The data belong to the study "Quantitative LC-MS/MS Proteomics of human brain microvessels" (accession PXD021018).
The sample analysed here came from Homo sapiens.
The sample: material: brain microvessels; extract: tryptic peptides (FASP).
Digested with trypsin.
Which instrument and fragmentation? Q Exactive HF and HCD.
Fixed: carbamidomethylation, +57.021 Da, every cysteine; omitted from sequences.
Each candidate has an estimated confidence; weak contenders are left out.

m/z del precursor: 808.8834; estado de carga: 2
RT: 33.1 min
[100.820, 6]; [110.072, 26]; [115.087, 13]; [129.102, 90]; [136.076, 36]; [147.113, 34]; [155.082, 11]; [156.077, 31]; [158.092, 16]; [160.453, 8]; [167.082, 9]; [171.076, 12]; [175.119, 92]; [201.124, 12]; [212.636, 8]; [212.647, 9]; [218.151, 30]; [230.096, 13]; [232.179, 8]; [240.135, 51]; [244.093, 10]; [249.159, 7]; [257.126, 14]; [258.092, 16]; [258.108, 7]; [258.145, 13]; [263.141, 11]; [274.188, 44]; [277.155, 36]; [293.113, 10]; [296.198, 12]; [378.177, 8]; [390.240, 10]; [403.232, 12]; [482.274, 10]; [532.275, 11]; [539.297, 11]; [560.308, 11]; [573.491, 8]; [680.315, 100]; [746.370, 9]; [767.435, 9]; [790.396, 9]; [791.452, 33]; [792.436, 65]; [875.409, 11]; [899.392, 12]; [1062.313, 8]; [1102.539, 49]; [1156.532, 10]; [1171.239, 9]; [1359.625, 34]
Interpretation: KEPCGGLEDAVNEAK - 99%
Theoretical neutral mass: 1615.7512 Da
Matched intensity: 40%
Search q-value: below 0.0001
Protein match: Collagen alpha-1(VI) chain (COL6A1, P12109)
Position in protein: 166-180
Cleavage: one end was not made by the enzyme
Residues the ladder does not order: K1-E2, P3-C4, G5-L7, D9-A10, N12-E13
Peak assignments: 147.113 [y1 +K], 218.151 [y2 +A], 560.308 [y5 +VNE], 746.370 [y7 +DA], 875.409 [y8 +E], 1102.539 [y11 +GGL], 1359.625 [y13 +PC], 680.315 [y13²⁺], 258.145 [b2 +KE], 1156.532 [b11], 129.102 [y1-H2O], 201.124 [y2-NH3], 240.135 [b2-H2O]